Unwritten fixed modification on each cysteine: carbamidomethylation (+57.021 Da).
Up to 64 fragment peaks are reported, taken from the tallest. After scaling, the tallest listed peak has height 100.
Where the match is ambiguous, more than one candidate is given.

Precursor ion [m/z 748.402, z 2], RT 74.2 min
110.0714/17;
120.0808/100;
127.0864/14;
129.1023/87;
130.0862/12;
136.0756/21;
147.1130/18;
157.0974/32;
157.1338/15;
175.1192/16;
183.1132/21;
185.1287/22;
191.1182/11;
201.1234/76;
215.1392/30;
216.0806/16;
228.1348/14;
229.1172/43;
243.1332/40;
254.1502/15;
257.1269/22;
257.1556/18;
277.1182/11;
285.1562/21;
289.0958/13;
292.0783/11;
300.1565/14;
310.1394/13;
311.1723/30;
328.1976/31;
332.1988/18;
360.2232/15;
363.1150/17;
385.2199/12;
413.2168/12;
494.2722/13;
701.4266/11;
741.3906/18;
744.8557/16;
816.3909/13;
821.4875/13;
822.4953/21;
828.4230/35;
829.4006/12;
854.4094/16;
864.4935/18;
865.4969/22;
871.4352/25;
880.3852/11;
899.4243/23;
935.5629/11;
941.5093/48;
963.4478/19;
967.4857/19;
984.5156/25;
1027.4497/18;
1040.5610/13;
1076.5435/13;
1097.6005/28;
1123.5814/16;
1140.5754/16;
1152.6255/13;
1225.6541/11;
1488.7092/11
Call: not identified
Precursor neutral mass: 1494.789 Da

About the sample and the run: The material is from Dreissena polymorpha. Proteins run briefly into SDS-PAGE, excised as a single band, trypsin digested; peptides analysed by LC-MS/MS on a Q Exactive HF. Protease used: trypsin.